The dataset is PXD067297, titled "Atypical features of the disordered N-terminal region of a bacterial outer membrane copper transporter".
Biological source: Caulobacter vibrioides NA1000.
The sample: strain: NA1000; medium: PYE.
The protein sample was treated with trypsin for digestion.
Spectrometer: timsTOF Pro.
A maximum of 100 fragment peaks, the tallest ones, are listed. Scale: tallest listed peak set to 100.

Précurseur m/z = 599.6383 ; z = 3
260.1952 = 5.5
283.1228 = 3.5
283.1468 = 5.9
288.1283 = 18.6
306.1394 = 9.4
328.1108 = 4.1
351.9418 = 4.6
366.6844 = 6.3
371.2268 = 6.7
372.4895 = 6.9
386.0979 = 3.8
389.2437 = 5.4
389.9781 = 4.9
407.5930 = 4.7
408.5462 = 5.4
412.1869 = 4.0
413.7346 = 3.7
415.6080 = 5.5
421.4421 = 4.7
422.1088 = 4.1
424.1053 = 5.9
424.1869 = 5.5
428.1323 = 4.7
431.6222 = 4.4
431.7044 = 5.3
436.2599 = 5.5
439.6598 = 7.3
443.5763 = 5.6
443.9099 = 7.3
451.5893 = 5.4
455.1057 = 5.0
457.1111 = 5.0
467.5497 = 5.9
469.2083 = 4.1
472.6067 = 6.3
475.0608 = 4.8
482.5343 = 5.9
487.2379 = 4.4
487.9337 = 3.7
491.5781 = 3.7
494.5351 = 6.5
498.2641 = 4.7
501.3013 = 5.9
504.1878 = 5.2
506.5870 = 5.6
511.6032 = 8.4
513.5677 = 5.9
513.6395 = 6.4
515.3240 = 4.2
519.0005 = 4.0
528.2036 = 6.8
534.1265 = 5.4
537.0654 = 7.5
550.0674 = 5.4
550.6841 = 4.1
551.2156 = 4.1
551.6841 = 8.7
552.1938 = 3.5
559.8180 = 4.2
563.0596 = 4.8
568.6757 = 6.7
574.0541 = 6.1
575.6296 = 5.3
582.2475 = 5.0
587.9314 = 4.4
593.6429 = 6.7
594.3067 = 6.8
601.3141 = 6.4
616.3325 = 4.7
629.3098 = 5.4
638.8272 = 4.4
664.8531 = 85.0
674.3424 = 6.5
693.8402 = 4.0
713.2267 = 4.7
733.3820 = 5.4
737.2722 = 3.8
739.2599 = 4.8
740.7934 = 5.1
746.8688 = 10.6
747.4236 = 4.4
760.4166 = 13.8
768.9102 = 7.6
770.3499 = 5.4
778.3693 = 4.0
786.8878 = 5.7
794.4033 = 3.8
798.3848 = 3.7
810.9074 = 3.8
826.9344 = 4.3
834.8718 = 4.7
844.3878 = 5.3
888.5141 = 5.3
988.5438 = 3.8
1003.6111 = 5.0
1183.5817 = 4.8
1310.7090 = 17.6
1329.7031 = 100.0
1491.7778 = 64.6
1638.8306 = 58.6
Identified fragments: 664.85 -> y11²⁺ | 1491.78 -> y12 | 1638.83 -> y13 | 1310.71 -> y11-H2O | 760.42 -> y6 | 306.14 -> b3 | 371.23 -> y3-H2O | 593.64 -> precursor-H2O³⁺ | 501.30 -> y8²⁺ | 260.20 -> y2 | 389.24 -> y3 | 888.51 -> y7 | 616.33 -> y10²⁺ | 487.24 -> y4-NH3 | 328.11 -> PDD internal | 469.21 -> b4 | 412.19 -> TFY internal | 810.91 -> y13-H2O²⁺
Putative IDs:
- GTFYPDDLKQKDELK - 0.99
Modifications: none | Formula: C81H125N19O27 | Matched intensity: 36% | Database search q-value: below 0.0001 | From protein: DUF72 domain-containing protein (CCNA_03207, A0A0H3CBQ6) | Position in protein: 44-58 | Protein's organism: Caulobacter vibrioides